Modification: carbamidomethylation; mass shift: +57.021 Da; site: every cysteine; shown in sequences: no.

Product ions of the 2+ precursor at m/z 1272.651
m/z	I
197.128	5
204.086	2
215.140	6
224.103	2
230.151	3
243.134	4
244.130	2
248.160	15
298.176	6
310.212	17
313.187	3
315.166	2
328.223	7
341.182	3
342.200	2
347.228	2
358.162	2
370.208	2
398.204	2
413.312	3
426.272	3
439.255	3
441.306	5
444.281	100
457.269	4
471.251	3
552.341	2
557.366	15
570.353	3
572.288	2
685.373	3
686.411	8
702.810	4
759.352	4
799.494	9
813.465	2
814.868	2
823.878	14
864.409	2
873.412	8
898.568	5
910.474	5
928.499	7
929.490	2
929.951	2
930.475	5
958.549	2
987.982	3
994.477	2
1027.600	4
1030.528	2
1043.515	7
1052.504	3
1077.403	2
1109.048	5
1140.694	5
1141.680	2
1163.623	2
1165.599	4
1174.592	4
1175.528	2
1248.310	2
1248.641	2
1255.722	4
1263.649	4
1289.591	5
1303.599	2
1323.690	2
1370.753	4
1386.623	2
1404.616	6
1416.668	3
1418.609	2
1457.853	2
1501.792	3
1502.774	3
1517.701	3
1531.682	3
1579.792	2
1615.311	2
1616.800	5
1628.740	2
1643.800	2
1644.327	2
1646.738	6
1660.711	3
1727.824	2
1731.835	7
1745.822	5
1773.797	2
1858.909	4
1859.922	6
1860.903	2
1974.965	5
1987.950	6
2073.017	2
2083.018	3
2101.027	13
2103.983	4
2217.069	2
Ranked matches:
#1 ITIIEDKDDMDDLEVLEIPVTK, probability 0.99
PTMs: none
Formula: C111H186N24O41S
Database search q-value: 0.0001
Observed mass: 2543.287 Da
Order not shown by the fragments: I1-T2, T21-K22
Peaks accounted for:
- y2, 248.160
- y3, 347.228
- y4, 444.281
- y5, 557.366
- y6, 686.411
- y7, 799.494
- y8, 898.568
- y9, 1027.600
- y10, 1140.694
- y11, 1255.722
- y12, 1370.753
- y13, 1501.792
- y14, 1616.800
- y15, 1731.835
- y16, 1859.922
- y16++, 930.475
- y17, 1974.965
- y17++, 987.982
- y18, 2103.983
- y18++, 1052.504
- y19, 2217.069
- y19++, 1109.048
- y20++, 1165.599
- b2, 215.140
- b3, 328.223
- b4, 441.306
- b5, 570.353
- b6, 685.373
- b7, 813.465
- b8, 928.499
- b9, 1043.515
- b11, 1289.591
- b12, 1404.616
- b12++, 702.810
- b13, 1517.701
- b13++, 759.352
- b14, 1646.738
- b14++, 823.878
- b15, 1745.822
- b15++, 873.412
- b16, 1858.909
- b16++, 929.951
- b17, 1987.950
- b17++, 994.477
- b18, 2101.027
- y2-H2O, 230.151
- y4-H2O, 426.272
- b2-H2O, 197.128
- b3-H2O, 310.212
- b5-H2O, 552.341
- b8-H2O, 910.474
- b12-H2O, 1386.623
- b14-H2O, 1628.740
- b14-H2O++, 814.868
- b15-H2O, 1727.824
- b15-H2O++, 864.409
- b18-H2O, 2083.018
- a4, 413.312
- prec-H2O++, 1263.649
- int. IE, 243.134
- int. DK, 244.130
- int. PVT, 298.176
- int. LEV, 342.200
- int. IED, 358.162
- int. EIPV, 439.255
- int. TIIE, 457.269

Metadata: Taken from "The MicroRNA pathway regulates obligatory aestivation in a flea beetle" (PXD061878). Taxon: Psylliodes chrysocephalus. Conditions of this sample: material: whole body, adult females (pool of 4). The protease here was trypsin. MS instrument: Q Exactive | fragmentation: HCD.